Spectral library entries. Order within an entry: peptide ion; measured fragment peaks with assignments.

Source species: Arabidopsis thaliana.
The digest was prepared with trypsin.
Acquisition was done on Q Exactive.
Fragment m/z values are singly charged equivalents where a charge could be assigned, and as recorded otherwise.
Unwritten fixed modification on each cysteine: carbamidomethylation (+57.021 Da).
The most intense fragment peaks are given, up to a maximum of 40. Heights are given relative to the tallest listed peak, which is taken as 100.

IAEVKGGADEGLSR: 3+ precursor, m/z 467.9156
101.072 : 10
102.055 : 24 [immonium E]
110.072 : 17
114.055 : 9
120.081 : 66
129.103 : 95
136.076 : 100
143.118 : 8
147.113 : 13
157.133 : 35 [a2]
173.093 : 28
175.119 : 21 [y1]
185.128 : 18 [b2]
186.124 : 11
191.118 : 11
201.087 : 24
201.124 : 11
219.113 : 10
223.108 : 37
228.170 : 12
244.167 : 11
262.150 : 7 [y2]
293.621 : 7
318.145 : 12
432.257 : 15 [y4]
443.236 : 26
529.237 : 26
554.269 : 8
560.312 : 8
561.301 : 13 [y5]
571.295 : 49
572.285 : 12
600.304 : 23 [y12-H2O^2+]
673.378 : 18
734.358 : 11
804.382 : 17 [y8]
861.406 : 89 [y9]
989.500 : 67 [y10]
1288.645 : 39 [y13]
1401.283 : 35
Certainty: 99%

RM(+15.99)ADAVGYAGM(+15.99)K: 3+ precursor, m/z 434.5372
102.055 : 8
110.072 : 9
115.087 : 4
120.081 : 25
129.102 : 36 [y1-H2O]
136.076 : 52 [immonium Y]
147.113 : 8 [y1]
157.134 : 7
175.119 : 7
193.097 : 22
197.129 : 7
215.139 : 8
230.150 : 6 [y2-CH4SO]
231.114 : 8
287.171 : 10 [y3-CH4SO]
288.204 : 14
294.148 : 7 [y2]
307.657 : 5
312.682 : 8
351.170 : 15 [y3]
358.210 : 31 [y4-CH4SO]
403.228 : 4
422.206 : 38 [y4]
424.739 : 4
425.253 : 4
426.210 : 13 [b4-CH4SO]
440.226 : 5
490.208 : 44 [b4]
497.252 : 18
521.272 : 8 [y5-CH4SO]
561.244 : 100 [b5]
568.315 : 4
578.293 : 64 [y6-CH4SO]
585.271 : 5 [y5]
596.308 : 5
624.347 : 9
642.293 : 50 [y6]
653.337 : 5 [b7-CH4SO]
660.314 : 4 [b6]
717.333 : 15 [b7]
Certainty: 99%

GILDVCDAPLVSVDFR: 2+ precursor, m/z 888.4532
129.103 : 11
143.118 : 26 [a2]
145.356 : 6
171.114 : 27 [b2]
197.166 : 15
199.180 : 6
223.388 : 10
229.119 : 7 [int(LD)]
322.188 : 61 [y2]
385.208 : 7
399.223 : 20 [b4]
542.800 : 7
617.275 : 7
623.315 : 26 [y5]
722.382 : 18 [y6]
854.912 : 7
868.468 : 19
932.521 : 100 [y8]
1003.555 : 52 [y9]
1118.576 : 31 [y10]
1278.625 : 87 [y11]
1492.722 : 12 [y13]
1605.783 : 9 [y14]
Certainty: 99%

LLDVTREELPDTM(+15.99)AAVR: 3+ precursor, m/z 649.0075
301.186 : 11
396.171 : 8
416.261 : 6 [y4]
543.949 : 13
556.329 : 10
603.325 : 27
610.957 : 5
620.646 : 7
627.306 : 7
664.342 : 13 [y6]
703.341 : 8
711.742 : 7
730.340 : 7
733.539 : 5
733.742 : 7
737.150 : 5
741.410 : 11
752.878 : 6 [y13^2+]
758.398 : 5
774.417 : 7
779.367 : 6 [y7]
802.398 : 6 [y14^2+]
812.426 : 12 [y8-CH4SO]
817.380 : 6
827.920 : 13
843.421 : 12
864.404 : 10
876.422 : 95 [y8]
889.901 : 6
936.953 : 6
956.508 : 47 [b8]
1069.588 : 45 [b9]
1280.857 : 5
1627.814 : 28
1718.828 : 100 [y15]
1831.926 : 20 [y16]
1877.883 : 25
2109.285 : 5
2175.190 : 6
3086.465 : 5
Certainty: 99%

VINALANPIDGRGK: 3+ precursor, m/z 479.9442
118.086 : 4
120.081 : 13
129.102 : 8 [y1-H2O]
134.993 : 7
136.075 : 9
143.118 : 7
157.134 : 4
158.092 : 10
171.113 : 5
175.118 : 13
178.053 : 39
183.112 : 7
185.128 : 8
185.164 : 52 [a2]
186.087 : 15
192.014 : 7
210.025 : 100
213.159 : 12 [b2]
229.117 : 5
232.139 : 8
252.035 : 30
271.176 : 6
282.141 : 5
288.203 : 5
299.171 : 23 [int(INA)]
370.206 : 4 [int(NALA)]
371.713 : 8 [y7^2+]
417.256 : 11 [y4]
520.797 : 5 [y10^2+]
521.290 : 4
532.281 : 13 [y5]
562.324 : 8
613.331 : 4 [y12^2+]
675.409 : 6
742.418 : 53 [y7]
788.488 : 3
839.443 : 5
856.455 : 14 [y8]
927.499 : 22 [y9]
1092.790 : 5
Certainty: 99%